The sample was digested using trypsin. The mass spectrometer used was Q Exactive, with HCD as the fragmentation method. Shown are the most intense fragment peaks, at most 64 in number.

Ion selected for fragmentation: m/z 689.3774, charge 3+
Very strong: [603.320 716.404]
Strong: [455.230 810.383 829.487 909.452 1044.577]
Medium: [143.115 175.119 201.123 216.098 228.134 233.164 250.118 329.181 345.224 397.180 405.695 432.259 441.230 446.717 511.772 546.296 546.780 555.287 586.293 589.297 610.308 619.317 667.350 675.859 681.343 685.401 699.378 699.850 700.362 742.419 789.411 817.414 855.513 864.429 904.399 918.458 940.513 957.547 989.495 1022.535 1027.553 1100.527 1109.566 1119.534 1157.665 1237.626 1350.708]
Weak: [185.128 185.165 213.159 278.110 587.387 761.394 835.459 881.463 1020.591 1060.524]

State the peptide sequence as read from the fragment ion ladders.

The neutral mass is 2065.110 Da for the 3+ precursor at m/z 689.3774.

Start at 19.018 (water plus a proton) and follow the y series from the C-terminus:
y1 175.119: +156.101 = R
y3 345.224: +170.105 = a gap (could be A + V, or G + L/I, in either order)
y4 432.259: +87.035 = S
y5 546.296: +114.037 = N
y6 603.320: +57.024 = G
y7 716.404: +113.084 = L/I
y8 829.487: +113.083 = L/I
y9 957.547: +128.060 = Q
y10 1044.577: +87.030 = S
y11 1157.665: +113.088 = L/I
Last y -> MH+ (whole peptide): 908.45 = a stretch that the mass alone does not identify

The b-ion series, read from the N-terminus, with a start of 1.007 (one proton):
b? 610.308: +609.301 = a stretch that the mass alone does not identify
b? 681.343: +71.035 = A
b? 810.383: +129.040 = E
b? 909.452: +99.069 = V
b? 1022.535: +113.083 = L/I
b? 1109.566: +87.031 = S
b? 1237.626: +128.060 = Q
b? 1350.708: +113.082 = L/I

The steps fix <609.301>AEVLSQLLGNS<170.105>R, where a mass stands for residues that they leave open. L stands for leucine or isoleucine, which have the same mass.

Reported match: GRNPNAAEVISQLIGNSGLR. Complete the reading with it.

- GRNPNA: calculated 609.298, observed 609.301
- GL: calculated 170.106, observed 170.105
Total: 2065.103 Da calculated, 2065.110 Da from the precursor.

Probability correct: 0.99
Fragment annotation: y1 = 175.12, int VI-CO = 185.17, int IS = 201.12, int VI = 213.16, int SQ = 216.10, int ISQ = 329.18, y3 = 345.22, b8-NH3 2+ = 397.18, b8 2+ = 405.70, y4 = 432.26, b9-NH3 2+ = 446.72, b9 2+ = 455.23, b10 2+ = 511.77, y5 = 546.30, b11 2+ = 555.29, y6-NH3 = 586.29, y6 = 603.32, b6 = 610.31, b12 2+ = 619.32, b13-NH3 2+ = 667.35, b13 2+ = 675.86, b7 = 681.34, y7-NH3 = 699.38, y7 = 716.40, b8 = 810.38, y8 = 829.49, a9 = 881.46, b9 = 909.45, y9-NH3 = 940.51, y9 = 957.55, b10 = 1022.54, y10-NH3 = 1027.55, y10 = 1044.58, b11 = 1109.57, y11 = 1157.67, b12 = 1237.63, b13 = 1350.71